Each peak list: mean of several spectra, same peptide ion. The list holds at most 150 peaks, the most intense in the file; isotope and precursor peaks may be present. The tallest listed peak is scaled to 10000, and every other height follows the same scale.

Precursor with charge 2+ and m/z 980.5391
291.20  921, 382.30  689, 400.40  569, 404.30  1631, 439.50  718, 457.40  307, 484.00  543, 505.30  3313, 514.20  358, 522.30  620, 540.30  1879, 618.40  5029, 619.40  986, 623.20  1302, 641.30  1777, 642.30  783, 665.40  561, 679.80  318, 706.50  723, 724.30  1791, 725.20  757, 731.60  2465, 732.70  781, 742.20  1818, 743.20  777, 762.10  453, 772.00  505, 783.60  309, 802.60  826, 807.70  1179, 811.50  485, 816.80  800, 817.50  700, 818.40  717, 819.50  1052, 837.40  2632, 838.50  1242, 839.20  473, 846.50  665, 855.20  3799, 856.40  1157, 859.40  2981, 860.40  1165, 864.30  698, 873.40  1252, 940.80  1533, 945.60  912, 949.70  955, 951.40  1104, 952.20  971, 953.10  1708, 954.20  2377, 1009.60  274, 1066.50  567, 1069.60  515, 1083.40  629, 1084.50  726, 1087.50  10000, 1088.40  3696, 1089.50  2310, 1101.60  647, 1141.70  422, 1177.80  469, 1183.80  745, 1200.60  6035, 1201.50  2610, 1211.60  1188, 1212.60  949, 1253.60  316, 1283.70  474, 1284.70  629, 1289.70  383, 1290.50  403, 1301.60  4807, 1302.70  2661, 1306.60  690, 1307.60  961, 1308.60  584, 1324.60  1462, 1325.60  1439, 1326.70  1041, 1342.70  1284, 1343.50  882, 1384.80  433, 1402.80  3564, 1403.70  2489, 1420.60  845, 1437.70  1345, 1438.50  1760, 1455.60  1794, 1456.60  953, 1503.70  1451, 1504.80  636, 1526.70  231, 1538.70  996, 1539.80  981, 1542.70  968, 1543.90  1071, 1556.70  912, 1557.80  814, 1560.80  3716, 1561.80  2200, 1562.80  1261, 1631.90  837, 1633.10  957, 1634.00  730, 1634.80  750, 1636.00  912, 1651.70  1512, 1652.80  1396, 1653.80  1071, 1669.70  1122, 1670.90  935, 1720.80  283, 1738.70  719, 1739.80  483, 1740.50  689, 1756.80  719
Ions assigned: 291.20 (y3) | 404.30 (y4) | 505.30 (y5) | 618.40 (y6) | 731.60 (y7) | 802.60 (y8) | 859.40 (y9) | 1087.50 (y11) | 1200.60 (y12) | 1301.60 (y13) | 1402.80 (y14) | 1503.70 (y15) | 1560.80 (y16) | 1631.90 (y17) | 873.40 (b10) | 1101.60 (b12) | 1342.70 (b15) | 1455.60 (b16) | 1556.70 (b17) | 1669.70 (b18) | 1756.80 (b19) | 1069.60 (y11-H2O) | 1283.70 (y13-H2O) | 1284.70 (y13-NH3) | 1384.80 (y14-H2O) | 1542.70 (y16-H2O) | 382.30 (b5-H2O) | 540.30 (b7-H2O) | 641.30 (b8-H2O) | 742.20 (b9-H2O) | 1083.40 (b12-H2O) | 1084.50 (b12-NH3) | 1211.60 (b14-H2O) | 1324.60 (b15-H2O) | 1437.70 (b16-H2O) | 1538.70 (b17-H2O) | 1651.70 (b18-H2O) | 619.40 (y6 iso1) | 642.30 (b8-H2O iso1) | 732.70 (y7 iso1) | 743.20 (b9-H2O iso1) | 860.40 (y9 iso1) | 1088.40 (y11 iso1) | 1201.50 (y12 iso1) | 1212.60 (b14-H2O iso1) | 1302.70 (y13 iso1) | 1343.50 (b15 iso1) | 1403.70 (y14 iso1) | 1456.60 (b16 iso1) | 1504.80 (y15 iso1) | 1539.80 (b17-H2O iso1) | 1557.80 (b17 iso1) | 1561.80 (y16 iso1) | 1633.10 (y17 iso1)
Peptide call: GGTLAGTTTLNNGAILTLSGK
Posterior probability: 99%
Runners-up: none in contention
Formula: C83H146N24O30 | Bond coverage: 15 of 20 | Taxon: Escherichia coli | Residues whose order the peaks leave open: G1-L4, G20-K21

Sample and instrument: Taxon: Escherichia coli. Fragmentation was carried out by CID. Fragment tolerance: 0.5 m/z.